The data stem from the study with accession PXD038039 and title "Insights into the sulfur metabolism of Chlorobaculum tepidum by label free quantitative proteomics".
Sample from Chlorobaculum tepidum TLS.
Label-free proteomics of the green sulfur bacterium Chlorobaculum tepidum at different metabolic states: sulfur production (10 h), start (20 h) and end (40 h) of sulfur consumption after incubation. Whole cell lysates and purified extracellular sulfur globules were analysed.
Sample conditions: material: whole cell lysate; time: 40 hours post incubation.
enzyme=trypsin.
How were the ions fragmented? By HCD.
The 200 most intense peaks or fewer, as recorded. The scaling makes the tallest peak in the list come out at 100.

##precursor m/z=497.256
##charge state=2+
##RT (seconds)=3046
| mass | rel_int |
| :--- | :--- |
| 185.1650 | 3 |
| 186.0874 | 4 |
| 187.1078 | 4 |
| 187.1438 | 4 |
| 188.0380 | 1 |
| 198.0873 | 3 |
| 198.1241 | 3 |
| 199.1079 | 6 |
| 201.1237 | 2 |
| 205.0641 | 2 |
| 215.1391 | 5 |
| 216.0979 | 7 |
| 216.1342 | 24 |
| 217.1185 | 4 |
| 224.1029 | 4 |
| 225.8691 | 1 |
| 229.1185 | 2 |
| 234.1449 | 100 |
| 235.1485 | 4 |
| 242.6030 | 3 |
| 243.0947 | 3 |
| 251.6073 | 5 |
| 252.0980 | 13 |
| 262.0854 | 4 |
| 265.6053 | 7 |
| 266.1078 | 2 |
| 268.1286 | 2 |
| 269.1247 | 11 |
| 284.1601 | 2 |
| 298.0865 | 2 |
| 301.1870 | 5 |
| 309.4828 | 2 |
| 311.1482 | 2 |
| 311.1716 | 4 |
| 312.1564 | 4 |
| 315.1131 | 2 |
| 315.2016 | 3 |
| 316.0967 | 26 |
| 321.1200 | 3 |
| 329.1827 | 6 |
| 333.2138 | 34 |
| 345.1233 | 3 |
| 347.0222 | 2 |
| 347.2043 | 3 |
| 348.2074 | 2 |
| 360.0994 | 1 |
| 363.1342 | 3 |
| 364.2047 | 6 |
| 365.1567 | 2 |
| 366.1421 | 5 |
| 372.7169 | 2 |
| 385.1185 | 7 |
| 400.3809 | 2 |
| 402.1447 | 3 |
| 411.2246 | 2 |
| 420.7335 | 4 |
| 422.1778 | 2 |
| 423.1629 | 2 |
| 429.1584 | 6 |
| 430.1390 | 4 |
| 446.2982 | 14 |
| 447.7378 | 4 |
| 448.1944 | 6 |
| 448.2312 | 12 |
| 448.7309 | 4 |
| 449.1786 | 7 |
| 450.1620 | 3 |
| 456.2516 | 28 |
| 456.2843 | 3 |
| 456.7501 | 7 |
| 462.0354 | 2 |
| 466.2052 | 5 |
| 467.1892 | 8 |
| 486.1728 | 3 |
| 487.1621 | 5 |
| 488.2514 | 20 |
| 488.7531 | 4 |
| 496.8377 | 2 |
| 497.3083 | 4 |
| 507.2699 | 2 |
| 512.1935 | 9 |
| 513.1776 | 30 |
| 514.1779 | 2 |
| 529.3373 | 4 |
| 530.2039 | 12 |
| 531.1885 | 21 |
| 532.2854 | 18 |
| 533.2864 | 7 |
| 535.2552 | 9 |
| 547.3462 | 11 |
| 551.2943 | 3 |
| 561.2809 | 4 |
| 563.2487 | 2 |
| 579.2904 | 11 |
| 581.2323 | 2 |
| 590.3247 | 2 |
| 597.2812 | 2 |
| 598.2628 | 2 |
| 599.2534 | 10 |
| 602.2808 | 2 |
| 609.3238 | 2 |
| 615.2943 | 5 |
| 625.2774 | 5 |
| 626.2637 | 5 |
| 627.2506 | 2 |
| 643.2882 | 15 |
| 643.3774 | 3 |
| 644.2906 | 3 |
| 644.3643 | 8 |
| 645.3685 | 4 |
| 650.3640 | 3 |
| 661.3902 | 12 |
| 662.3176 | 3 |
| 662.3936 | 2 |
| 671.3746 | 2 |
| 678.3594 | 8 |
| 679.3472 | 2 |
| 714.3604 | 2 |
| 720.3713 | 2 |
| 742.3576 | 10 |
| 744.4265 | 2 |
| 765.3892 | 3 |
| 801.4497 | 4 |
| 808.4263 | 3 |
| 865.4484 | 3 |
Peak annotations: y2+ = 234.14, y3+ = 333.21, y4+ = 446.30, y5+ = 547.35, y6+ = 661.39, y7+ = 808.43, y8+ = 865.45, b2+ = 186.09, y2-H2O+ = 216.13, y2-NH3+ = 217.12, y3-H2O+ = 315.20, y4-NH3++ = 215.14, y5-H2O+ = 529.34, y6-H2O+ = 643.38, y6-NH3+ = 644.36, y7-CH4SO+ = 744.43, y8-CH4SO+ = 801.45, b3-CH4SO+ = 269.12, b3-H2O+ = 315.11, b3-NH3+ = 316.10, b4-H2O+ = 429.16, b4-NH3+ = 430.14, b5-H2O+ = 530.20, b5-NH3+ = 531.19, b6-H2O+ = 643.29, b7-H2O+ = 742.36, p-H2O++ = 488.25, internal-VS = 187.11, internal-NT-H2O = 198.09, internal-GM(+15.99) = 205.06, internal-NT = 216.10, internal-M(+15.99)N = 262.09, internal-NTL-H2O = 311.17, internal-NTL = 329.18, internal-M(+15.99)NT-H2O = 345.12, internal-M(+15.99)NT = 363.13, y2+ M+1 = 235.15, p-H2O++ M+1 = 488.75, b6-H2O+ M+1 = 644.29, y6-NH3+ M+1 = 645.37, y6+ M+1 = 662.39
Peptide call: QGM(+15.99)NTLVSK
Reliability: firm
Modified residues: oxidation on M3
Explained intensity: 52%
Backbone bonds with an ion: 7 of 8
Protein match: Cytochrome c-555 (CT0075, Q8KG93)
Taxon: Chlorobaculum tepidum
Cleavage: one end was not made by the enzyme